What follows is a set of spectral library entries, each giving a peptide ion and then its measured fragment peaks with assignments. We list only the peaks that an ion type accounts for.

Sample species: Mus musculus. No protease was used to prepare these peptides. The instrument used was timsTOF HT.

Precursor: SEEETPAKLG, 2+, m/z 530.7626
189.09 | 7 a2 / 217.08 | 17 b2
243.15 | 6 y5^2+ / 297.19 | 33 int PAK
317.22 | 16 y3 / 318.13 | 2 a3
328.11 | 4 b3-H2O / 342.13 | 7 int EET-H2O
346.12 | 25 b3 / 360.14 | 5 int EET
388.26 | 7 y4 / 398.24 | 9 int TPAK
399.19 | 3 int ETPA / 410.28 | 23 int PAKL
413.72 | 6 y8-H2O^2+ / 436.70 | 4 b8^2+
447.17 | 6 a4 / 457.16 | 6 b4-H2O
475.17 | 14 b4 / 478.24 | 2 y9-H2O^2+
484.74 | 3 b9-NH3^2+ / 485.31 | 100 y5
493.24 | 4 b9^2+ / 521.75 | 4 parent-H2O^2+
558.21 | 8 b5-H2O / 576.22 | 16 b5
586.36 | 51 y6 / 655.25 | 2 b6-H2O
673.26 | 2 b6 / 697.39 | 9 y7-H2O
715.40 | 30 y7 / 726.30 | 5 b7-H2O
744.31 | 4 b7 / 826.43 | 16 y8-H2O
844.44 | 46 y8
Confidence in the match: 99%